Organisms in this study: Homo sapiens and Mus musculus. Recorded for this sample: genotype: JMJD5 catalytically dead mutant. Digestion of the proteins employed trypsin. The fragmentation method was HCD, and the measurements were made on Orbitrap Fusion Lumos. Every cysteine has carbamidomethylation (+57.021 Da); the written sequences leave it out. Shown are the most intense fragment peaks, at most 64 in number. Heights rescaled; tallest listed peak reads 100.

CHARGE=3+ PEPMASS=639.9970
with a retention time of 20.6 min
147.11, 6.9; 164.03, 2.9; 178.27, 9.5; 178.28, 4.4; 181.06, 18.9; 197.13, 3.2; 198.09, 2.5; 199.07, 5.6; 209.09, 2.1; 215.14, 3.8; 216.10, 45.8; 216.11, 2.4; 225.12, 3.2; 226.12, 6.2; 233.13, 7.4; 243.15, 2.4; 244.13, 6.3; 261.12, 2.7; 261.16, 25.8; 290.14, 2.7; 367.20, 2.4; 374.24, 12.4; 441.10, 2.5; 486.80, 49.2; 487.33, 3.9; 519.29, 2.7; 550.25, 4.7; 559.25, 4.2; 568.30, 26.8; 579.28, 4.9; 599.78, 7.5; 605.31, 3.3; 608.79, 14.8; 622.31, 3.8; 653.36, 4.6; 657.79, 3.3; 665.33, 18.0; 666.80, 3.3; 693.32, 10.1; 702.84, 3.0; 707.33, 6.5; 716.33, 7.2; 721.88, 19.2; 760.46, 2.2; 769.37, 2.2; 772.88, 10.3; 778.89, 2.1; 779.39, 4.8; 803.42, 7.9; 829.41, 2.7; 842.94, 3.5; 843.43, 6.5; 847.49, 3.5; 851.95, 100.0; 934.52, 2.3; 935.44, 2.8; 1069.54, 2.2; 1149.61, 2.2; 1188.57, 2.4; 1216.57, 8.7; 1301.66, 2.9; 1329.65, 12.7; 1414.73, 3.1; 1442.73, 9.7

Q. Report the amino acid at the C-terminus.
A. It is lysine (K).

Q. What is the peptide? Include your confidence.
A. SQPYHRSQSSSSVLINK
Chance of being right: 99%

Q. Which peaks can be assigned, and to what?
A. 147.11 y1, 198.09 b2-H2O, 199.07 b2-NH3, 216.10 b2, 226.12 internal QP, 233.13 internal PY-CO, 243.15 y2-H2O, 244.13 y2-NH3, 261.12 internal PY, 261.16 y2, 374.24 y3, 487.33 y4, 568.30 y15+++, 653.36 y12++, 657.79 b12-H2O++, 666.80 b12++, 707.33 b13-H2O++, 716.33 b13++, 721.88 y13++, 760.46 y7, 769.37 b6, 772.88 b14++, 803.42 y14++, 829.41 b15++, 842.94 y15-H2O++, 843.43 y15-NH3++, 847.49 y8, 851.95 y15++, 934.52 y9, 1149.61 y11